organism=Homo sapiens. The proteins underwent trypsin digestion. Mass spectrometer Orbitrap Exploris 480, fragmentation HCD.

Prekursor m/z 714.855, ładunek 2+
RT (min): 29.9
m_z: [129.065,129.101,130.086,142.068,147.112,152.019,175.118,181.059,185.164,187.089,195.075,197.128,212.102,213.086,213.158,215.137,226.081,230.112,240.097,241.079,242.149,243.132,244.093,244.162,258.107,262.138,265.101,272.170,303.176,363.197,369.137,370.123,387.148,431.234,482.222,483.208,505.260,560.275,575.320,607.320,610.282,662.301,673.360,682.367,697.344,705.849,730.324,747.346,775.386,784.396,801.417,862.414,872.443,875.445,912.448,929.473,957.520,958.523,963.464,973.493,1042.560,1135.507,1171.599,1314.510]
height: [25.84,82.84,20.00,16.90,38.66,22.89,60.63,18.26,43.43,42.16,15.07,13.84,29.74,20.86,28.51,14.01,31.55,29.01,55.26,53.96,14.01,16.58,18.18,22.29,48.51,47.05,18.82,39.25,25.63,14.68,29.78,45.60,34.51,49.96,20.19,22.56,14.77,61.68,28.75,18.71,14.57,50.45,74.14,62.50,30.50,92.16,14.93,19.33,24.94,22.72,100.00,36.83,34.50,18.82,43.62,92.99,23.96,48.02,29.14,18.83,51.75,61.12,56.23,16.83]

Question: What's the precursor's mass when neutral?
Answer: 1427.695 Da, which is the difference m/z − 1.00728 multiplied by 2.

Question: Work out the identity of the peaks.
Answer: 175.118 is y1 +R | 303.176 is y2 +Q | 431.234 is y3 +Q | 560.275 is y4 +E | 673.360 is y5 +L | 801.417 is y6 +Q | 929.473 is y7 +Q | 1042.560 is y8 +L | 1171.599 is y9 +E | 258.107 is b2 +QE | 387.148 is b3 +E | 784.396 is y6-NH3 | 912.448 is y7-NH3 | 240.097 is b2-H2O | 241.079 is b2-NH3 | 369.137 is b3-H2O | 370.123 is b3-NH3 | 482.222 is b4-H2O | 483.208 is b4-NH3 | 610.282 is b5-H2O | 230.112 is a2 | 705.849 is prec-H2O(2+) | 215.137 is int. EL-CO | 242.149 is int. LQ | 243.132 is int. EL

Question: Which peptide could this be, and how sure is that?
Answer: QEELQQLEQQR, probability 99%

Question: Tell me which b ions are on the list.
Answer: b2 and b3.

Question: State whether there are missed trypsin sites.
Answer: No site was missed.